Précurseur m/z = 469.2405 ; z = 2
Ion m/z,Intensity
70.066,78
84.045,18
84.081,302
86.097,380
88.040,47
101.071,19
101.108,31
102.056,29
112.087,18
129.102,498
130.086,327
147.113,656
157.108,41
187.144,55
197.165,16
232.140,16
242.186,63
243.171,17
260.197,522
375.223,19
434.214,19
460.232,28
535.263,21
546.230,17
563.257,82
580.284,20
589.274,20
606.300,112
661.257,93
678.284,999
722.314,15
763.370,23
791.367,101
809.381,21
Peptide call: RYGGEDLK
Reliability: confident
Calculated monoisotopic mass: 936.4665 Da | Share of listed intensity explained: 91% | Bond coverage: 4 of 7 | Source protein: Threonine--tRNA ligase (thrS, Q1D6E3) | Protein positions: 617-624 | Measured neutral mass: 936.466 Da | Order not fixed by the main ion series: R1-G4
Fragment assignments:
147.11  y1
260.20  y2
375.22  y3
434.21  b4
563.26  b5
678.28  b6
791.37  b7
129.10  y1-H2O
130.09  y1-NH3
242.19  y2-H2O
243.17  y2-NH3
546.23  b5-NH3
661.26  b6-NH3
535.26  a5
763.37  a7
460.23  precursor-H2O²⁺
84.05  Imm-E-H2O
84.08  Imm-K-NH3
86.10  Imm-L/I
88.04  Imm-D
101.11  Imm-K
102.06  Imm-E
112.09  Imm-R-NH3

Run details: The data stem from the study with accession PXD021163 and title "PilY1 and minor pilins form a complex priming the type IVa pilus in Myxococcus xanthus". The sample material stems from Myxococcus xanthus DK 1622. Experimental condition: strain: DK1622 derivative. For digestion, trypsin was used. Instrument: Q Exactive.